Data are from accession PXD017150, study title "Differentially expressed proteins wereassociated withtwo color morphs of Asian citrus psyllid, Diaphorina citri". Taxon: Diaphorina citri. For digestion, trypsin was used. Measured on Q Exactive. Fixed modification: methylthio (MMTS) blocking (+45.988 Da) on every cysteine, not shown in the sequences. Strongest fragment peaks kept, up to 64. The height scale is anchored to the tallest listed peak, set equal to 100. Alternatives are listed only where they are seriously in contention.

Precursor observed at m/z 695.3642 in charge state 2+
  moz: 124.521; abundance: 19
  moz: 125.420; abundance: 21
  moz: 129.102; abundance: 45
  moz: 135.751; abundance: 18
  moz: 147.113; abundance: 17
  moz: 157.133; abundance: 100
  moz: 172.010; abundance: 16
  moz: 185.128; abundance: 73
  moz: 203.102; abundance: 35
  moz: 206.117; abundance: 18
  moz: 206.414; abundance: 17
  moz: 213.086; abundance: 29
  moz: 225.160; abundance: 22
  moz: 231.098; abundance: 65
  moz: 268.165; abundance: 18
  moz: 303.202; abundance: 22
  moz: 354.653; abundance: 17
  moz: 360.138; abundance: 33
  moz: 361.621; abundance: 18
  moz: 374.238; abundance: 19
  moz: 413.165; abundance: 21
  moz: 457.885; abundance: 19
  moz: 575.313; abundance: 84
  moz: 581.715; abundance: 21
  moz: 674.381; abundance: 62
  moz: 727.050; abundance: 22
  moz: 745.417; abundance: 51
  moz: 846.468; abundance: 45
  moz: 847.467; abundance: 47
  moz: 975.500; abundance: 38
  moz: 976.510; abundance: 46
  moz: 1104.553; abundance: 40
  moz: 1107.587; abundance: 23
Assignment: ALTEETAVSNAGVK [high, 99%]
Modified residues: none
Calculated monoisotopic mass: 1388.7147 Da
Mass error: -0.6 ppm
Explained intensity: 76%
Bond coverage: 10 of 13
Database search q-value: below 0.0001
Ions assigned: 129.102 y1-H2O | 147.113 y1 | 157.133 a2 | 185.128 b2 | 203.102 TE-CO internal | 213.086 TE-H2O internal | 231.098 TE internal | 268.165 b3-H2O | 303.202 y3 | 360.138 TEE internal | 374.238 y4 | 575.313 y6 | 674.381 y7 | 745.417 y8 | 846.468 y9 | 847.467 y9 iso1 | 975.500 y10 | 976.510 y10 iso1 | 1104.553 y11